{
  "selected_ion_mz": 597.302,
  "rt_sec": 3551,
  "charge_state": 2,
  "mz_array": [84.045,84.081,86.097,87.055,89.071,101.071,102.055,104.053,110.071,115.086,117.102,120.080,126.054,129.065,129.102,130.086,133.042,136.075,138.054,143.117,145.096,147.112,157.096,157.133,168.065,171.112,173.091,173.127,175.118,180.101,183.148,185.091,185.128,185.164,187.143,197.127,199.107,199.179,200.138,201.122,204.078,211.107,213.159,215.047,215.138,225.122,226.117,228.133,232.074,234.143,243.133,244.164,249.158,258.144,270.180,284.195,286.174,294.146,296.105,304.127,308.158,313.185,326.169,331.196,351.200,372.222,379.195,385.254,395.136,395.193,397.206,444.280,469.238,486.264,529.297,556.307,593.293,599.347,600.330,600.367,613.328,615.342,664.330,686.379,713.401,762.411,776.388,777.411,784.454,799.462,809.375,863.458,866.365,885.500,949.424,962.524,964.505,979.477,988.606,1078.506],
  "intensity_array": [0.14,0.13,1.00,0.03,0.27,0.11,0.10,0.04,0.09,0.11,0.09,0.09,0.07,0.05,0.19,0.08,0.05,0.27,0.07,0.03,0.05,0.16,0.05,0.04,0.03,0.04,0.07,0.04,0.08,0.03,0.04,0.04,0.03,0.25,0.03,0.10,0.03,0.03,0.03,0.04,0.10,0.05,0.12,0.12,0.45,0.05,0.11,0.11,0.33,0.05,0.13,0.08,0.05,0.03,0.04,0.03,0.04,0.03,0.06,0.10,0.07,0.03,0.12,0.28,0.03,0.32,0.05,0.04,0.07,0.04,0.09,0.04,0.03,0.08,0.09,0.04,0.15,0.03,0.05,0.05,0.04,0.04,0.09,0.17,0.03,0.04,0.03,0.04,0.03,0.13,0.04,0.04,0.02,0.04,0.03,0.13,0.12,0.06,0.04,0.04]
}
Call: AC[+57.0215]YLSLNPQK [0.99]
Modifications: carbamidomethylation on C2 | Calculated mass: 1192.5910 Da | Explained intensity: 39% | Organism: Sparus aurata | Order not fixed by the main ion series: A1-C2, P8-Q9
Ion assignments:
  84.045 imm. Q-NH3
  84.081 imm. K-NH3
  86.097 imm. L/I
  87.055 imm. N
  101.071 imm. Q
  129.102 y1-H2O
  130.086 y1-NH3
  133.042 imm. C(cam)
  136.075 imm. Y
  147.112 y1
  204.078 a2
  232.074 b2
  258.144 y2-NH3
  372.222 y3
  395.136 b3
  469.238 y4-NH3
  486.264 y4
  599.347 y5
  686.379 y6
  799.462 y7
  962.524 y8
Probably mixed in: LVTPHGESEQIGVIPSK (3+), giving b2 213.159, y2 234.143, y3 331.196, y4 444.280, y6 600.367, b10 1078.506

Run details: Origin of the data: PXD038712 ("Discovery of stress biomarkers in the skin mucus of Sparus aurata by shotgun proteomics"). The sample originates from Sparus aurata. Experimental condition: material: skin mucus; treatment: hypoxia. Protease for the digest: trypsin. The peptides were measured on Q Exactive.